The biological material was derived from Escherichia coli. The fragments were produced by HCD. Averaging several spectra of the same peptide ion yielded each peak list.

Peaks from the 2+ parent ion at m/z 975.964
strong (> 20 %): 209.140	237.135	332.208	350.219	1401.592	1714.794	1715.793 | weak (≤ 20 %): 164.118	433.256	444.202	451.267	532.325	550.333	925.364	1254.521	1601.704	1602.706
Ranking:
* HVITVFTDITC[Carbamidomethyl]GYC[Carbamidomethyl]HK: highly likely, 90%
Elemental formula: C86H131N23O25S2 | Share of listed intensity explained: 96% | Taxon: Escherichia coli
Peak identities:
209.140  a2
237.135  b2
332.208  b3-H2O
1715.793  y14 13C
1401.592  y11
350.219  b3
1714.794  y14
433.256  b4-H2O
532.325  b5-H2O
1602.706  y13 13C
1601.704  y13
444.202  y3
1254.521  y10
925.364  y7
451.267  b4
550.333  b5